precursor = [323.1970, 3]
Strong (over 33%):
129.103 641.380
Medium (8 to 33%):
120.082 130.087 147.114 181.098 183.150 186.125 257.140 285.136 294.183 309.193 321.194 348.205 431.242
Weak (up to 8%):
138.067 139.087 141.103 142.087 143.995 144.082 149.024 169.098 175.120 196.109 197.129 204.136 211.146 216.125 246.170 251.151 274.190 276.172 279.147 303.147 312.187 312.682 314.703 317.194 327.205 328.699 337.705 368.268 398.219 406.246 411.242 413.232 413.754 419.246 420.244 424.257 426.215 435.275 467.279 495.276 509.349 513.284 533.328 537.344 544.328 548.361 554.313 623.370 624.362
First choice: [+27.9949]-LGKPLHFK (strong, 90%)
Modified residues: formylation on the N-terminus | Calculated mass: 966.5651 Da | Precursor mass error: +4.2 ppm | Matched intensity: 80% | Cleavages seen: 6 of 7 | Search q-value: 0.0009 | From protein: Peptidyl-prolyl cis-trans isomerase CYP18-4 (CYP18-4, Q42406) | Location: 49-56
Annotated peaks: 120.08 is imm(F); 129.10 is y1-H2O; 130.09 is y1-NH3; 142.09 is b1; 147.11 is y1; 181.10 is b2-H2O; 183.15 is int. PL-CO; 186.13 is int. GK; 211.15 is int. PL; 216.13 is y3(2+); 251.15 is int. LH; 257.14 is int. HF-CO; 276.17 is y2-H2O; 285.14 is int. HF; 294.18 is y2; 309.19 is b3-H2O; 312.68 is y5-NH3(2+); 317.19 is prec-H2O(3+); 321.19 is y5(2+); 327.21 is b3; 328.70 is b6-H2O(2+); 337.71 is b6(2+); 348.21 is int. PLH; 398.22 is int. LHF; 406.25 is b4-H2O; 411.24 is b7(2+); 413.23 is y3-H2O; 413.75 is y7(2+); 424.26 is b4; 431.24 is y3; 495.28 is int. PLHF; 509.35 is a5; 537.34 is b5; 544.33 is y4; 641.38 is y5

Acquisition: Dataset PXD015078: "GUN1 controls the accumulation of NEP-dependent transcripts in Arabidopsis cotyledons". The specimen is from Arabidopsis thaliana. Soluble proteins from ground 6 DAS seedlings in HEPES buffer, short SDS-PAGE, in-gel trypsin digestion; nanoLC on a 40 cm C18 column, 60 min gradient, Q Exactive HF DDA (top 30). Proteins were cut into peptides with trypsin.